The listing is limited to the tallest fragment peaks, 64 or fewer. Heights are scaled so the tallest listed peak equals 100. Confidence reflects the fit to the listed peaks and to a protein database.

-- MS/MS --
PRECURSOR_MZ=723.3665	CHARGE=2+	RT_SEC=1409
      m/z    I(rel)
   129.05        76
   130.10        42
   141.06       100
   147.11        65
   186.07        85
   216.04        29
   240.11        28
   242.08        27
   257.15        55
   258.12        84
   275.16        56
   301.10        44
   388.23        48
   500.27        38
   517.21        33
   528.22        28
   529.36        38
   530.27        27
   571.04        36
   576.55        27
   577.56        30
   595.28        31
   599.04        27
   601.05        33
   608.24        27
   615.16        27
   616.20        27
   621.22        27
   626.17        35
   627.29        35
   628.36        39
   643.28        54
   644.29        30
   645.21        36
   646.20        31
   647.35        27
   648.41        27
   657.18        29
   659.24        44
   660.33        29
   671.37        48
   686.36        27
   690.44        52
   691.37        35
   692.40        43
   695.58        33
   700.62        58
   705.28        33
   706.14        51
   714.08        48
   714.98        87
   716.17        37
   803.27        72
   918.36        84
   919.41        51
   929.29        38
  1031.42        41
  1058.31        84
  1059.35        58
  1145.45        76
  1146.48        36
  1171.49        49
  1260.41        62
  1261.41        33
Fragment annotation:
ion	m/z
y1	147.11
y2	275.16
y3	388.23
y4	517.21
y5	645.21
y7	803.27
y8	918.36
y9	1031.42
y10	1145.45
y11	1260.41
b1	186.07
b2	301.10
b4	528.22
b5	643.28
b8	929.29
b10	1171.49
y1-H2O	129.05
y2-H2O	257.15
a5	615.16
prec-H2O 2+	714.08
b5 isotope	644.29
y8 isotope	919.41
y10 isotope	1146.48
y11 isotope	1261.41
Rank 1: (cam)-KDNLDSAQEIQK
Match probability: 0.85
Mods: carbamidomethylation on the N-terminus | Chemical formula: C59H100N18O24 | Calculated mass: 1444.7158 Da | Matched intensity: 43% | Cleavages seen: 10 of 11 | Protein match: Spectrin alpha chain (A0A913XIN2) | Position in protein: 1173-1184 | Precursor neutral mass: 1444.718 Da | Order taken from the database: S6-A7

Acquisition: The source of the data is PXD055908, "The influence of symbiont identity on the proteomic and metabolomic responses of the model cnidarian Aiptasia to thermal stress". Sample from Exaiptasia diaphana. Experimental condition: material: host tissue fraction (symbionts removed). Proteins were proteolysed with trypsin. Fragmentation was carried out by HCD, with Orbitrap Fusion Lumos as the instrument. Fragment tolerance: 0.5 m/z.